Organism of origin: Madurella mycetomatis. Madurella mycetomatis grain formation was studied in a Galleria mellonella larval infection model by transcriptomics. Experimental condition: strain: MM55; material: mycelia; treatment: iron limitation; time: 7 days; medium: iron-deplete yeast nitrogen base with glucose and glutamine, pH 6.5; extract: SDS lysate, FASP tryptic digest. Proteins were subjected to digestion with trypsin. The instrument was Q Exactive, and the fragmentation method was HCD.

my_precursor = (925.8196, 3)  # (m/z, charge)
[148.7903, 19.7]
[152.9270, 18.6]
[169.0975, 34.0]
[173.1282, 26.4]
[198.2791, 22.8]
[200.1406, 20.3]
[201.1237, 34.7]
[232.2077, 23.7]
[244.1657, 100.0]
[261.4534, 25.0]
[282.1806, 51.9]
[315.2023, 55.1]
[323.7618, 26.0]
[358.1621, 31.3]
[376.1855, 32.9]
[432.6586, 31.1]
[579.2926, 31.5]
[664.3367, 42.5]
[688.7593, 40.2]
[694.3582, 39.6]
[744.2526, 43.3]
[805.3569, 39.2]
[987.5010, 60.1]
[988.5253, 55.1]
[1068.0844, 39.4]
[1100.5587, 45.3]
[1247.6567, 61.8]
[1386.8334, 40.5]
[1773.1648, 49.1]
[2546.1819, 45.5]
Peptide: KAFEEAEKNSPAIIFIDEIDSIAPK, 0.90
Precursor error: -0.3 ppm
Bond coverage: 5 of 24
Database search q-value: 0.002
Source protein: Cell division control protein 48 (MMYC01_207717, A0A175VYV0)
Species: Madurella mycetomatis
Measured neutral mass: 2774.437 Da
Peak annotations:
m/z 200.1406: b2
m/z 244.1657: y2
m/z 282.1806: internal-PAI
m/z 315.2023: y3
m/z 358.1621: internal-IDE
m/z 376.1855: internal-FID
m/z 987.5010: y9
m/z 1247.6567: y11